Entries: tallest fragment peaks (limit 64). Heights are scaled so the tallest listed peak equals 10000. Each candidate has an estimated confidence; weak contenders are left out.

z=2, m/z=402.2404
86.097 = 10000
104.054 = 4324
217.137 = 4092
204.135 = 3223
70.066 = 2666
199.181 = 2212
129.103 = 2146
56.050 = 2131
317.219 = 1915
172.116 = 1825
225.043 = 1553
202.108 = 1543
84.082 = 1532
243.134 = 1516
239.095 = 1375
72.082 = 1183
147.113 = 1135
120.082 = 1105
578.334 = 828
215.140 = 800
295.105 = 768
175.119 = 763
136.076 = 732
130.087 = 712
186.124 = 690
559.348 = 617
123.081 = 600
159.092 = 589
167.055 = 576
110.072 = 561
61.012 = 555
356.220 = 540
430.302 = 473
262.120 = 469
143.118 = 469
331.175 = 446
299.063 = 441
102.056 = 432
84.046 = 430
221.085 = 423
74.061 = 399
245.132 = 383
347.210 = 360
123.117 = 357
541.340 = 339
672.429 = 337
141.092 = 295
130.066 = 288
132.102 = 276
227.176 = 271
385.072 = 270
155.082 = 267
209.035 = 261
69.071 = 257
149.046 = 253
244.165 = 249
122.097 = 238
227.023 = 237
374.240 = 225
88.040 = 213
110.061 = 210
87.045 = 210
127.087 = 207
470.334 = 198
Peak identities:
y1: 147.113
y2: 204.135
y3: 317.219
y4: 430.302
y5: 559.348
y6: 672.429
b2: 245.132
y1-H2O: 129.103
y1-NH3: 130.087
y2-H2O: 186.124
y5-H2O: 541.340
a2: 217.137
internal-IL-CO: 199.181
internal-LE-CO: 215.140
internal-IL: 227.176
internal-LE: 243.134
internal-LEI: 356.220
imm. E-H2O: 84.046
imm. K-NH3: 84.082
imm. L/I: 86.097
imm. E: 102.056
imm. M: 104.054
Interpretation: MLEILGK - 99%
Modifications: none
Explained intensity: 59%
Bonds covered: 6 of 6
Protein: Protein-export membrane protein SecF (secF, A0A0K2GGR1)
Protein positions: 1-7
Observed mass: 802.466 Da
Stretches of unproven order: none

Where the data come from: Sample species: Nitrospira moscoviensis. Deep discovery proteomics of the nitrite-oxidizing bacterium Nitrospira moscoviensis grown on nitrite in a membrane bioreactor, to confirm expression of a genome-scale metabolic model. A soluble/whole-cell protein digest was split into 8 high pH reversed-phase fractions, and a membrane protein fraction was digested with five protease schemes; each was injected in duplicate. The sample: strain: M-1; genome: NZ_CP011801.1; material: cells; medium: NOB mineral salts medium with nitrite; setting: membrane bioreactor, steady state; extract: membrane protein fraction (DDM solubilised). Protease: trypsin. Note that the instrument was Q Exactive.